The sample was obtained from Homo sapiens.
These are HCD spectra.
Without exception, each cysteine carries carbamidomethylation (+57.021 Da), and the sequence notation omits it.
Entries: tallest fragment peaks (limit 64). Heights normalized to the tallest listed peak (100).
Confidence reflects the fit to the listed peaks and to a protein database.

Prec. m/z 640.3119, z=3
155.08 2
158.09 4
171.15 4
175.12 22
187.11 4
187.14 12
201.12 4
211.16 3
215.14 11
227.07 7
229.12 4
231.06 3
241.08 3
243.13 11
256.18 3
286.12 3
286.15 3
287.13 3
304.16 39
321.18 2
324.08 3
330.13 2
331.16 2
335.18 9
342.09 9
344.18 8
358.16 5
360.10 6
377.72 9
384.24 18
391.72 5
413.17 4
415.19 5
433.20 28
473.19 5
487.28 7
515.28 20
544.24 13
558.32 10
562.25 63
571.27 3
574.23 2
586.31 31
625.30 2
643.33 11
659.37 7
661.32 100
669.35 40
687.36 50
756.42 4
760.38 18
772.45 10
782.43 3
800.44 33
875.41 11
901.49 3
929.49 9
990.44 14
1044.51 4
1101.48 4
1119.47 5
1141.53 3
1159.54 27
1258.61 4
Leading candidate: RVQMATLEDDVVEEER (confident)
Modified residues: none | Formula: C78H131N23O31S | Theoretical neutral mass: 1917.9102 Da | Precursor mass error: +1.9 ppm | Intensity explained: 92% | Cleavages seen: 14 of 15 | Order taken from the database: R1-V2
Assignments: y1-NH3 = 158.09; y1 = 175.12; int(TL-CO) = 187.14; int(VE-CO) = 201.12; int(TL) = 215.14; int(VE) = 229.12; int(DD) = 231.06; int(LE) = 243.13; b2 = 256.18; y2-H2O = 286.15; y2-NH3 = 287.13; y2 = 304.16; int(DDV) = 330.13; y5++ = 331.16; b6-H2O++ = 335.18; int(EDD-H2O) = 342.09; b6++ = 344.18; int(LED) = 358.16; int(EDD) = 360.10; b3 = 384.24; b7-H2O++ = 391.72; y3-H2O = 415.19; y3 = 433.20; int(LEDD) = 473.19; a4 = 487.28; b4 = 515.28; y4-H2O = 544.24; a5 = 558.32; y4 = 562.25; b10-H2O++ = 571.27; b5 = 586.31; a6 = 659.37; y5 = 661.32; b6-H2O = 669.35; b6 = 687.36; y6 = 760.38; a7 = 772.45; b7-H2O = 782.43; b7 = 800.44; y7 = 875.41; a8 = 901.49; b8 = 929.49; y8 = 990.44; b9 = 1044.51; y9-H2O = 1101.48; y9 = 1119.47; b10-H2O = 1141.53; b10 = 1159.54; b11 = 1258.61